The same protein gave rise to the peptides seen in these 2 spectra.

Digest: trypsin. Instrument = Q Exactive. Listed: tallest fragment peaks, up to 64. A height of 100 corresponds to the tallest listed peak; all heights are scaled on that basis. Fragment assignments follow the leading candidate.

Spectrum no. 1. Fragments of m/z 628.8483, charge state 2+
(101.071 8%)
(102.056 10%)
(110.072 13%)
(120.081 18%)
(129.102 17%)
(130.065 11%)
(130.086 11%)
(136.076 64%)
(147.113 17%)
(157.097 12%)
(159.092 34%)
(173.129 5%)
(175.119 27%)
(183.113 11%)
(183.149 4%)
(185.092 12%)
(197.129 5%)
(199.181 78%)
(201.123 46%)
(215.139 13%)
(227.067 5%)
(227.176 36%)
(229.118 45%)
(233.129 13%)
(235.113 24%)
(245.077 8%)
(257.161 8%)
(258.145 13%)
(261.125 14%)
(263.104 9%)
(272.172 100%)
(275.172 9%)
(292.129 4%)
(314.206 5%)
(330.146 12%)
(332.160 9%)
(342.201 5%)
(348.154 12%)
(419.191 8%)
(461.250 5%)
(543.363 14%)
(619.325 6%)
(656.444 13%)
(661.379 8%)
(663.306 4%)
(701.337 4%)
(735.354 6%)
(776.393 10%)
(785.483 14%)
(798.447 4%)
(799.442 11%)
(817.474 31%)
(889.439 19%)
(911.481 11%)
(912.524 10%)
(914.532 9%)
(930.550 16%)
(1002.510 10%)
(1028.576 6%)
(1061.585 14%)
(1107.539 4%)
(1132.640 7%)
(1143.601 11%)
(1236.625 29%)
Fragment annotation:
y1	175.119
y5	543.363
y6	656.444
y7	785.483
y8	914.532
y9	1028.576
y10	1143.601
b2	229.118
a2	201.123
imm. E	102.056
Top hit: IDNEELAALLR
Est. probability: 99%
Other contenders: none found

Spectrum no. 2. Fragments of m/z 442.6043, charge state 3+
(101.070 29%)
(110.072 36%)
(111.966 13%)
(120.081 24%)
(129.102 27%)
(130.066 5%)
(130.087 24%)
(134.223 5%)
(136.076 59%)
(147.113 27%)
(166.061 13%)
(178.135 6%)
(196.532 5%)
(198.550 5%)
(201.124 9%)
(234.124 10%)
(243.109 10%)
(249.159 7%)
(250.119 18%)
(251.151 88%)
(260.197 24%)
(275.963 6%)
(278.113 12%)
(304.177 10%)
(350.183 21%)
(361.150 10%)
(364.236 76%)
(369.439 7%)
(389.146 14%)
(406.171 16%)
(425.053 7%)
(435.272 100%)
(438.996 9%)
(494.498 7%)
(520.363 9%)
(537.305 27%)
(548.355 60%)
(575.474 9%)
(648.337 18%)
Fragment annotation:
y1	147.113
y2	260.197
y4	537.305
b2	251.151
b3	364.236
b4	435.272
b5	548.355
y1-H2O	129.102
y1-NH3	130.087
y5-NH3	648.337
a5	520.363
int. QN	243.109
int. NY-CO	250.119
int. NY	278.113
int. QNY	406.171
imm. Q	101.070
imm. H	110.072
imm. Y	136.076
Top hit: LHLAILQNYIK
Est. probability: 99%
Other contenders: none found

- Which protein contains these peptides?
  Uncharacterized protein (TPE_2300, S6A912, Treponema pedis).

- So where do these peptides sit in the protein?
  LHLAILQNYIK (330-340), IDNEELAALLR (419-429).

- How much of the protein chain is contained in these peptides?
  3%, that is 22 of 822 residues.